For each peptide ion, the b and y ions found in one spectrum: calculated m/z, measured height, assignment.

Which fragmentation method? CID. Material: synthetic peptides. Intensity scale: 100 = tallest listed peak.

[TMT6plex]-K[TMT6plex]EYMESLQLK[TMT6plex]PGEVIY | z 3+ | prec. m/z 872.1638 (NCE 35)
<peaks>
358.739,1% "b2²⁺"
505.791,2% "b4²⁺"
570.312,6% "b5²⁺"
587.428,4% "b1"
613.828,7% "b6²⁺"
670.370,8% "b7²⁺"
677.350,18% "y6"
716.471,1% "b2"
734.400,24% "b8²⁺"
790.942,17% "b9²⁺"
802.958,4% "y12²⁺"
969.570,100% "b10²⁺"
1014.532,1% "y15²⁺"
1034.608,7% "y7"
1111.129,7% "b13²⁺"
1139.617,1% "b5"
1147.692,4% "y8"
1160.663,8% "b14²⁺"
1217.205,2% "b15²⁺"
1275.751,2% "y9"
1339.733,1% "b7"
</peaks>

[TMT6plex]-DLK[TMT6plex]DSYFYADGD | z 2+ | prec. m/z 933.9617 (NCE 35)
<peaks>
345.197,3% "b1"
458.281,1% "b2"
540.194,1% "y5"
590.834,7% "b6²⁺"
664.369,21% "b7²⁺"
687.262,1% "y6"
745.900,28% "b8²⁺"
781.419,19% "b9²⁺"
815.539,3% "b3"
838.932,100% "b10²⁺"
867.443,11% "b11²⁺"
1017.598,2% "b5"
1180.661,2% "b6"
1327.730,3% "b7"
1522.726,3% "y11"
</peaks>

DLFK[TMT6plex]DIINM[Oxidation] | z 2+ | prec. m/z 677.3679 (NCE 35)
<peaks>
229.118,1% "b2"
280.096,34% "y2"
376.187,7% "b3"
393.180,20% "y3"
424.739,1% "b5²⁺"
481.281,9% "b6²⁺"
489.778,2% "y6²⁺"
506.264,3% "y4"
537.823,11% "b7²⁺"
563.312,20% "y7²⁺"
594.845,26% "b8²⁺"
619.854,2% "y8²⁺"
621.291,15% "y5"
733.445,17% "b4"
848.472,5% "b5"
961.556,48% "b6"
978.549,8% "y6"
1074.640,100% "b7"
1125.618,1% "y7"
1188.683,15% "b8"
</peaks>

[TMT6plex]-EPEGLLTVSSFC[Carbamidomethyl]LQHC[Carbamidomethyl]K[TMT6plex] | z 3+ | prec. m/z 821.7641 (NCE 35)
<peaks>
337.186,12% "y3²⁺"
359.213,26% "b1"
376.276,40% "y1"
456.266,9% "b2"
457.758,5% "y5²⁺"
536.306,69% "y2"
537.773,22% "y6²⁺"
585.308,16% "b3"
611.307,16% "y7²⁺"
642.330,21% "b4"
654.823,19% "y8²⁺"
673.365,83% "y3"
698.339,29% "y9²⁺"
747.873,17% "y10²⁺"
755.414,55% "b5"
798.397,16% "y11²⁺"
801.424,34% "y4"
854.939,14% "y12²⁺"
868.498,40% "b6"
911.481,5% "y13²⁺"
914.508,26% "y5"
939.992,21% "y14²⁺"
964.493,21% "b15²⁺"
969.545,24% "b7"
1004.513,3% "y15²⁺"
1044.508,22% "b16²⁺"
1053.040,100% "y16²⁺"
1068.614,26% "b8"
1074.539,24% "y6"
1155.646,29% "b9"
1221.607,12% "y7"
1242.678,9% "b10"
1308.639,12% "y8"
1389.746,5% "b11"
1395.671,21% "y9"
1494.740,5% "y10"
1549.777,3% "b12"
1595.787,3% "y11"
1662.861,3% "b13"
1790.920,7% "b14"
</peaks>

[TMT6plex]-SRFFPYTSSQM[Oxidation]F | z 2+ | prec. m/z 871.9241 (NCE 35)
<peaks>
715.867,100% "b10²⁺"
716.292,43% "y6"
767.440,71% "b4"
789.385,71% "b11²⁺"
976.408,29% "y8"
1027.556,29% "b6"
1128.604,14% "b7"
1430.727,14% "b10"
</peaks>

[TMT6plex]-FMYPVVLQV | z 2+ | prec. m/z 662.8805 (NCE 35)
<peaks>
246.145,12% "y2"
359.229,16% "y3"
458.297,7% "y4"
508.279,4% "b2"
557.366,9% "y5"
671.342,16% "b3"
817.482,2% "y7"
867.464,36% "b5"
966.532,100% "b6"
1079.616,46% "b7"
</peaks>